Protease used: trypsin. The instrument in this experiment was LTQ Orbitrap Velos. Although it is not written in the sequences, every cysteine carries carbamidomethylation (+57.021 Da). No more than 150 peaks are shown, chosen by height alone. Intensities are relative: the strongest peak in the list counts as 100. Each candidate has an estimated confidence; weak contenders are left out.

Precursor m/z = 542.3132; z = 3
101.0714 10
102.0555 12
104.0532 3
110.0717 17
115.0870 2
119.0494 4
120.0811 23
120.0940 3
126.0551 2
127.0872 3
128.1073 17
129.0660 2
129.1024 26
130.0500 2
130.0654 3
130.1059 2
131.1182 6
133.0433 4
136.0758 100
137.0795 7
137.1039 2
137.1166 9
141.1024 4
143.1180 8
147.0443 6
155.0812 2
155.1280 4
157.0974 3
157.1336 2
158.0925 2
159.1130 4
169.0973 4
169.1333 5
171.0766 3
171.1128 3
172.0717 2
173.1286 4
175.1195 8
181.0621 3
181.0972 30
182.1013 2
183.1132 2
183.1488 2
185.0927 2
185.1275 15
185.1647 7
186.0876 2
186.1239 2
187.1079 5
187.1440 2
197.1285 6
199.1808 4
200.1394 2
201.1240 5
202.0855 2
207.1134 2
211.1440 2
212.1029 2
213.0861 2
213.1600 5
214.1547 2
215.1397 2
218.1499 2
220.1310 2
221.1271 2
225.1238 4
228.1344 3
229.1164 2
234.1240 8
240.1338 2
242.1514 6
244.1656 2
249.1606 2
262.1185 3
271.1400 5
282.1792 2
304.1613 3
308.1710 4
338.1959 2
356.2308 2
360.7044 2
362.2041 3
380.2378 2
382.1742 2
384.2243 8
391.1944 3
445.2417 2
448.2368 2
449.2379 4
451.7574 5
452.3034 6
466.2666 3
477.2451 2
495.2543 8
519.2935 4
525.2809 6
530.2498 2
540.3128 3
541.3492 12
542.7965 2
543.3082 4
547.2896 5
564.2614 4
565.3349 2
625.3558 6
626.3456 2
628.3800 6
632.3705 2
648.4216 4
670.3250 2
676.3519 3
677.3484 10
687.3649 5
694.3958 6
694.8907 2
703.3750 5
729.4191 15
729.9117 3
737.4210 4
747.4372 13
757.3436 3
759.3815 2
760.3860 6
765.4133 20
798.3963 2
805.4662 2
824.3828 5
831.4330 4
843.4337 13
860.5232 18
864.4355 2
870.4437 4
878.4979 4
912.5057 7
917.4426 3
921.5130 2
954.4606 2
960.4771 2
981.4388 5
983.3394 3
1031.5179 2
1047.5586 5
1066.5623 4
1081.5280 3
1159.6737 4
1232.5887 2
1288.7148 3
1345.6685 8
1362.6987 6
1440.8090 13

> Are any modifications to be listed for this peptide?
Yes. Present: a heavy SILAC label on R2, a heavy SILAC label on R12 and a heavy SILAC label on R14.

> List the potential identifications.
AR(+10.01)VEVAELPALR(+10.01)DR(+10.01)
Posterior probability: 98%

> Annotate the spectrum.
b7 (765.4133); y7 (860.5232); y1 (185.1275); y6 (747.4372); b13 (1440.8090); imm(E) (102.0555); y12²⁺ (694.3958); a7 (737.4210); b11 (1159.6737); b8 (878.4979); b4-NH3²⁺ (225.1238); b4-NH3 (449.2379); y11 (1288.7148); b4 (466.2666); b5 (565.3349); b2-NH3 (221.1271); y5-H2O (632.3705)

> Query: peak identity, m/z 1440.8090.
Ion b13 is the peak at m/z 1440.8090: the first 13 residues (ARVEVAELPALRD), charge 1+.